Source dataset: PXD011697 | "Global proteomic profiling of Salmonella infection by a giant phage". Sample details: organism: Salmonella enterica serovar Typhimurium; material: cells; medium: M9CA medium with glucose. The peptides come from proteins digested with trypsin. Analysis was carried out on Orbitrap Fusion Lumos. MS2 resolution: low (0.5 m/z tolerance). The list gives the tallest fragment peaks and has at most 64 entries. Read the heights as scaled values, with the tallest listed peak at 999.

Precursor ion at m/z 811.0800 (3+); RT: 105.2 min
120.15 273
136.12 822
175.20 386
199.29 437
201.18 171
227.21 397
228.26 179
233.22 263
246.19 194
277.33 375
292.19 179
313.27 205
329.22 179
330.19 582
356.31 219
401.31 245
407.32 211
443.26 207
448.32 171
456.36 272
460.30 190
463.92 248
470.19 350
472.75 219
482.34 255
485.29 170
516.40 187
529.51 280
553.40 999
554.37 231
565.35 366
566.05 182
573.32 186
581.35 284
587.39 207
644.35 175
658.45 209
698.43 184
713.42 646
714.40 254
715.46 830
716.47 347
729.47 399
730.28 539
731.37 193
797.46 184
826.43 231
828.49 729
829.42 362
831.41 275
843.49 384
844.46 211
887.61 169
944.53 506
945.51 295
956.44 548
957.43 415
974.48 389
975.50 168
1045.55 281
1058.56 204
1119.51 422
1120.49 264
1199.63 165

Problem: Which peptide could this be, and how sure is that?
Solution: LLEEPSQFIAALYQDC[Carbamidomethyl]PPLAR (confidence 0.99)

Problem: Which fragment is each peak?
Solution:
y5	553.40
imm. Y	136.12
y7	828.49
y6	713.42
y8	956.44
b8	944.53
a2	199.29
y9	1119.51
y8 iso1	957.43
b13-H2O^2	729.47
b2	227.21
y17^2	974.48
y1	175.20
y5^2	277.33
y7 iso1	829.42
b8 iso1	945.51
b9^2	529.51
imm. F	120.15
y4	456.36
y9 iso1	1120.49
y6 iso1	714.40
b3	356.31
y2	246.19
b7	797.46
b4	485.29
b11	1199.63

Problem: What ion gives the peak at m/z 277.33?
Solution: The annotation at m/z 277.33 is y5^2, which stands for the last 5 residues (PPLAR), charge 2+.